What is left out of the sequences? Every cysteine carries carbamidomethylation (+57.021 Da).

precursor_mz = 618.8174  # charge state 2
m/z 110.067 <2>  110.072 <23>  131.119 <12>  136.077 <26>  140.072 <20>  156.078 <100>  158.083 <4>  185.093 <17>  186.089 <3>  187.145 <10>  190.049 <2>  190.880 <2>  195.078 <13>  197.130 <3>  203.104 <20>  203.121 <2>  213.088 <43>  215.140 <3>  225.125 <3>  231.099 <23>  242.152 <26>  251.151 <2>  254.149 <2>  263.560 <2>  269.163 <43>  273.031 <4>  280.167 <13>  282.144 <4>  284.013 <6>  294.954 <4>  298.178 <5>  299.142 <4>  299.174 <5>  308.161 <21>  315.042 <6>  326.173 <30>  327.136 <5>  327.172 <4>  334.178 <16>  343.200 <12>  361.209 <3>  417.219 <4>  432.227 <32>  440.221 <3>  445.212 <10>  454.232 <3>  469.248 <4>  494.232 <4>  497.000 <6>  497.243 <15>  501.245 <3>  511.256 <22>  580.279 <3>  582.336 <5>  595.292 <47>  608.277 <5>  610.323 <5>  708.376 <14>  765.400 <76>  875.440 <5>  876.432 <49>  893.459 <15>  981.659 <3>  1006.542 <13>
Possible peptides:
- ETLQGLYYLH: high, 99%
Modifications: none | Calculated monoisotopic mass: 1235.6186 Da | Error: +1.3 ppm | Matched intensity: 77% | From protein: Mitogen-activated protein kinase kinase kinase kinase 3 (MAP4K3, Q8IVH8) | Protein positions: 119-128 | Taxon: Homo sapiens | Residues the ladder does not order: E1-T2
Labelled peaks:
  156.08 y1
  269.16 y2
  432.23 y3
  595.29 y4
  708.38 y5
  765.40 y6
  893.46 y7
  1006.54 y8
  231.10 b2
  251.15 y2-H2O
  876.43 y7-NH3
  213.09 b2-H2O
  326.17 b3-H2O
  454.23 b4-H2O
  511.26 b5-H2O
  203.10 a2
  186.09 internal QG
  187.15 internal TL-CO
  197.13 internal TL-H2O
  215.14 internal TL
  242.15 internal LQ
  299.14 internal YY-CO
  299.17 internal LQG
  327.14 internal YY
  334.18 internal GLY
  343.20 internal TLQ
  440.22 internal LYY
  497.24 internal GLYY
  110.07 Imm-H
  136.08 Imm-Y

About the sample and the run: Sample source (organism): Homo sapiens. Fragmented by HCD.